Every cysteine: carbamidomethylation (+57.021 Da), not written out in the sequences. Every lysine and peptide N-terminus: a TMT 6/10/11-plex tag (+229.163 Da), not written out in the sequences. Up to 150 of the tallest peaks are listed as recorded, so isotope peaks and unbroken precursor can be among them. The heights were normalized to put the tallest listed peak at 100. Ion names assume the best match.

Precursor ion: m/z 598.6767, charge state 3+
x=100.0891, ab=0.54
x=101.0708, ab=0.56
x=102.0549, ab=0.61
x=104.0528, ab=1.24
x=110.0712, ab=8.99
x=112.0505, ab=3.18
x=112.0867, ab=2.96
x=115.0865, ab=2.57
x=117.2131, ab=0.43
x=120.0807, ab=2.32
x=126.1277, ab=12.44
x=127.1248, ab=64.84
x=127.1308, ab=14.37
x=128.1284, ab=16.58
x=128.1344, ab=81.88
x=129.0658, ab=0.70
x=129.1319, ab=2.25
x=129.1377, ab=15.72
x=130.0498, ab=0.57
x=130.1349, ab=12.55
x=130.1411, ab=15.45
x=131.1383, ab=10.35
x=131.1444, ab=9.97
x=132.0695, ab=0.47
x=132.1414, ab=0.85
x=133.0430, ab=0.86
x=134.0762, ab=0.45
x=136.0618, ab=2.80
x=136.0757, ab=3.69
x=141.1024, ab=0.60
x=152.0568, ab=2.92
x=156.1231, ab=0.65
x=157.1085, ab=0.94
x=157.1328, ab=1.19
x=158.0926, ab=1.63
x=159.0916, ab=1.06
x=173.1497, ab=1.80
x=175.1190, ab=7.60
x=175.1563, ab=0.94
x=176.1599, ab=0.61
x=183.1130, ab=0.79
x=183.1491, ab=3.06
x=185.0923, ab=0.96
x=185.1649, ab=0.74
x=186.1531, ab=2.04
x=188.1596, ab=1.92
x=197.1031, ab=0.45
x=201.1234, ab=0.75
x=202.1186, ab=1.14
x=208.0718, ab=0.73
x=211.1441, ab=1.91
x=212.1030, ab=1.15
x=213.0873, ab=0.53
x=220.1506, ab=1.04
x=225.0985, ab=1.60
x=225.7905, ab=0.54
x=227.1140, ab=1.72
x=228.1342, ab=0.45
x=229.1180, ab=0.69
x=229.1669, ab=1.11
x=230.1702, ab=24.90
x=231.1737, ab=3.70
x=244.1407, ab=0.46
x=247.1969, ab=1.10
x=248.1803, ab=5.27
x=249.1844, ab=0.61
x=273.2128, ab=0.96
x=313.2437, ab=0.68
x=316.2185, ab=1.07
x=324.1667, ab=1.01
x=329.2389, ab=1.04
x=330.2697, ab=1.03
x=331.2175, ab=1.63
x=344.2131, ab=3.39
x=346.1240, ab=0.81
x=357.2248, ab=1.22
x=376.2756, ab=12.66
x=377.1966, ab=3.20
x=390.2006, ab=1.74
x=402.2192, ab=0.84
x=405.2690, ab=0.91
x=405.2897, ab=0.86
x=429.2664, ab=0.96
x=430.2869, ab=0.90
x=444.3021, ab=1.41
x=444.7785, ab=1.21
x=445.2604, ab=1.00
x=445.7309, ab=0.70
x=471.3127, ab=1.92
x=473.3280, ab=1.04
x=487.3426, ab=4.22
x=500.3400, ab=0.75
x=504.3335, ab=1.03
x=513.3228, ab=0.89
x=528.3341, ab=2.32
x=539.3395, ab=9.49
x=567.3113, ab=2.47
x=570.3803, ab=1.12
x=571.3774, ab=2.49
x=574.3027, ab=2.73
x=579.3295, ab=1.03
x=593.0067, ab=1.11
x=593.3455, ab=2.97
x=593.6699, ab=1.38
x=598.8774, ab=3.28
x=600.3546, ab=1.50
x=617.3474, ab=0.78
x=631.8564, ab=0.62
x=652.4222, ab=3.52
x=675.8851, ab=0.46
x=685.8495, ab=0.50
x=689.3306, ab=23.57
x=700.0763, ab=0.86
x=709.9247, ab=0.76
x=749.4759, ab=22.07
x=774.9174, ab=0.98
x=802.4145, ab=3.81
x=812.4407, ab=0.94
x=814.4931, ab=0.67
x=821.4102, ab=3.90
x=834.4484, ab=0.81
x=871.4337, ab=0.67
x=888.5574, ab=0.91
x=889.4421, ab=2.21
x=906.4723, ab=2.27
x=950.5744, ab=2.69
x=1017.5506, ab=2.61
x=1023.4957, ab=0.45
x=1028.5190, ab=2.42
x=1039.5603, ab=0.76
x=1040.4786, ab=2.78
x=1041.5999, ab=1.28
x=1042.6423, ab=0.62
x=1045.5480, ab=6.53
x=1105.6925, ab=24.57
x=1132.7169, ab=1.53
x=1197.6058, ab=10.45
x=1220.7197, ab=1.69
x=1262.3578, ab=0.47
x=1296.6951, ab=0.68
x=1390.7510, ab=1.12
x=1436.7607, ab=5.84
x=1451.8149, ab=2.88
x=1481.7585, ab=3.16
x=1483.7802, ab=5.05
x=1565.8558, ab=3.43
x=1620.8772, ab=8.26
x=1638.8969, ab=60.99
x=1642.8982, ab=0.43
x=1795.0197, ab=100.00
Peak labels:
376.2756,y1
539.3395,y2
652.4222,y3
749.4759,y4
1105.6925,y7
1220.7197,y8
344.2131,b1
445.2604,b2
574.3027,b3
689.3306,b4
802.4145,b5
889.4421,b6
1045.5480,b7
888.5574,y5-NH3
444.7785,y5-NH3++
871.4337,b6-H2O
1028.5190,b7-NH3
316.2185,a1
1017.5506,a7
593.0067,p-NH3+++
346.1240,int. TED
357.2248,int. LSR
102.0549,imm E
112.0867,imm R-NH3
136.0757,imm Y
230.1702,cleaved tag
126.1277,reporter
127.1248,reporter
127.1308,reporter
128.1284,reporter
128.1344,reporter
129.1319,reporter
129.1377,reporter
130.1349,reporter
130.1411,reporter
131.1383,reporter
131.1444,reporter
132.1414,reporter M+1
231.1737,cleaved tag M+1
Peptide: NTEDLSRPLYK
Assignment confidence: 99%
Elemental formula: C74[13C]8H134N18[15N]2O24
Precursor mass error: -0.3 ppm
Matched intensity: 55%
Bond coverage: 10 of 10
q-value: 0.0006
Source protein: Polypeptide N-acetylgalactosaminyltransferase 4 (GALNT4, Q8N4A0)
Residues: 55-65

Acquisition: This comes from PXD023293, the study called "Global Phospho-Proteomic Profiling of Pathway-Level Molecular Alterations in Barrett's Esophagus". The origin of the sample is Homo sapiens. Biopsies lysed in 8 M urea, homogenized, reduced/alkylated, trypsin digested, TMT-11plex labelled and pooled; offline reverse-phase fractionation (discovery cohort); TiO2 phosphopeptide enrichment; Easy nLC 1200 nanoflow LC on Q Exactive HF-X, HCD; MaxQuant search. The enzyme used for digestion was trypsin. The mass spectrometer used for acquisition was Q Exactive HF-X. Multiply charged fragments may be listed at their singly charged m/z, since the data were charge-deconvoluted.